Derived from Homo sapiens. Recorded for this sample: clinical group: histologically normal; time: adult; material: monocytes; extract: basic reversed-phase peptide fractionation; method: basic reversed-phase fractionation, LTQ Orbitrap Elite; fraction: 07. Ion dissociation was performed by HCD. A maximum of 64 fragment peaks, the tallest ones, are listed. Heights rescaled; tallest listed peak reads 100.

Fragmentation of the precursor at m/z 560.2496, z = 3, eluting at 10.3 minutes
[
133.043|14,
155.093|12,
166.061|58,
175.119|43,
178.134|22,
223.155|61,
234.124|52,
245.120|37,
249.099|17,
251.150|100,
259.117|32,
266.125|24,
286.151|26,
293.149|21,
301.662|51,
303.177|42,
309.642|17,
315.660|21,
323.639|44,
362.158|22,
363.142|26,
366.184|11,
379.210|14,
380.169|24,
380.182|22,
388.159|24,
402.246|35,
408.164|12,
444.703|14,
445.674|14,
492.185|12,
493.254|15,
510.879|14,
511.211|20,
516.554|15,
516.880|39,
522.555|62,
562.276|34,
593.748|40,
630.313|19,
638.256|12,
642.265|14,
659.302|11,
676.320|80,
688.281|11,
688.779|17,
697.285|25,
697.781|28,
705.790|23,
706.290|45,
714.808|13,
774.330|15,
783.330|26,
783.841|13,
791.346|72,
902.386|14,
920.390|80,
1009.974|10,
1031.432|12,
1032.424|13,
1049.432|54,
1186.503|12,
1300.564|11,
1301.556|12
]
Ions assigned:
175.119 → y1 +R
303.177 → y2 +Q
402.246 → y3 +V
562.276 → y4 +C(cam)
676.320 → y5 +N
791.346 → y6 +D
920.390 → y7 +E
1049.432 → y8 +E
1186.503 → y9 +H
593.748 → y9++
714.808 → y11++ +QN
783.330 → y12++ +H
522.555 → y12+++
251.150 → b2 +LH
379.210 → b3 +Q
493.254 → b4 +N
630.313 → b5 +H
315.660 → b5++
380.182 → b6++ +E
444.703 → b7++ +E
688.779 → b11++
286.151 → y2-NH3
902.386 → y7-H2O
1031.432 → y8-H2O
642.265 → y10-NH3++
705.790 → y11-H2O++
706.290 → y11-NH3++
223.155 → a2
266.125 → internal HQ
380.169 → internal HQN
133.043 → C(cam) immonium
Candidate sequences:
1) LHQNHEEDNC(cam)VQR (99%)
Modified residues: carbamidomethylation on C10
Chemical formula: C66H103N25O25S
Monoisotopic mass: 1677.7278 Da
Precursor mass error: -0.5 ppm
Explained intensity: 59%
Bond coverage: 12 of 12
Organism: Homo sapiens